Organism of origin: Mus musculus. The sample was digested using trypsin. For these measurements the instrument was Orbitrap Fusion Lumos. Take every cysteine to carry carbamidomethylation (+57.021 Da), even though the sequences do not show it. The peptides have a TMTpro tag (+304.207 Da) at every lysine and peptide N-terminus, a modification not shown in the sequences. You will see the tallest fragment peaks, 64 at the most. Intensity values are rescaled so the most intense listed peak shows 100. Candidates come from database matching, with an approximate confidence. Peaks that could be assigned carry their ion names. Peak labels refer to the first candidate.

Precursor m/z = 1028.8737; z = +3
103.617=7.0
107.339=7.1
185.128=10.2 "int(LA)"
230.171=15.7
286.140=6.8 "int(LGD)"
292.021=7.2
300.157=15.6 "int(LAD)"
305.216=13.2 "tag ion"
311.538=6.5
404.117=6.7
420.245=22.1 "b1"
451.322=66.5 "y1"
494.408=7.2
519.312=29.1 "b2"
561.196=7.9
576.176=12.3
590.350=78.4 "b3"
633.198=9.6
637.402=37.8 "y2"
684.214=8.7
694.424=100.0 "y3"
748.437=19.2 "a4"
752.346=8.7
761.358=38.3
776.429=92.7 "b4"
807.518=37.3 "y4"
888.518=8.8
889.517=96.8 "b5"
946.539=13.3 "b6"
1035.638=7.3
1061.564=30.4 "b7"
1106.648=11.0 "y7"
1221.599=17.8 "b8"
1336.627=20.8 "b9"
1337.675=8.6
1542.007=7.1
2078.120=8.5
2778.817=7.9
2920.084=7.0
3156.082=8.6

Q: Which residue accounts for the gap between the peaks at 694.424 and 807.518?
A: For a gap of 113.094, the match is leucine or isoleucine (L/I), with residue mass 113.084.

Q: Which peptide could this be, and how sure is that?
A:
* DVAWLGDCDQGCLALADLLGWK (secure)

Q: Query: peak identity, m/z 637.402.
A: Peak m/z 637.402 -> y2: the last 2 residues (WK), charge 1+.

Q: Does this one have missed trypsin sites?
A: Count: 0.

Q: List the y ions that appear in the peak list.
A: y1, y2, y3, y4 and y7.